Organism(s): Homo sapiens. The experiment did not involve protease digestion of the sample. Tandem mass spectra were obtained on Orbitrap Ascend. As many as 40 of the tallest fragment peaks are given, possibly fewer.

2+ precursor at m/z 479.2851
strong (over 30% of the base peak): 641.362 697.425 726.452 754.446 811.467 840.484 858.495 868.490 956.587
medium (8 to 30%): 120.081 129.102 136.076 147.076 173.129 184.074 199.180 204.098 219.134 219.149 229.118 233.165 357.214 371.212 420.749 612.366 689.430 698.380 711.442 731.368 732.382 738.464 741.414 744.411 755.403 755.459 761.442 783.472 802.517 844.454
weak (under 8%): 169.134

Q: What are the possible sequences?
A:
- VPTKATLEV | 99%

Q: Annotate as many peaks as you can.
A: 169.13: a2, 229.12: y2-H2O, 420.75: b8^2, 711.44: b7, 744.41: y7-NH3, 761.44: y7, 840.48: b8, 858.50: y8

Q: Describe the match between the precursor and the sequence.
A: Using the theoretical m/z of 479.2844, one obtains an error of +1.5 ppm.

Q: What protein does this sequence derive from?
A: ADP-ribosylation factor GTPase-activating protein 3 (ARFGAP3, Q9NP61), residues 202 to 210.

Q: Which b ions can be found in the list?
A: b7 and b8.

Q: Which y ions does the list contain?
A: y7 and y8.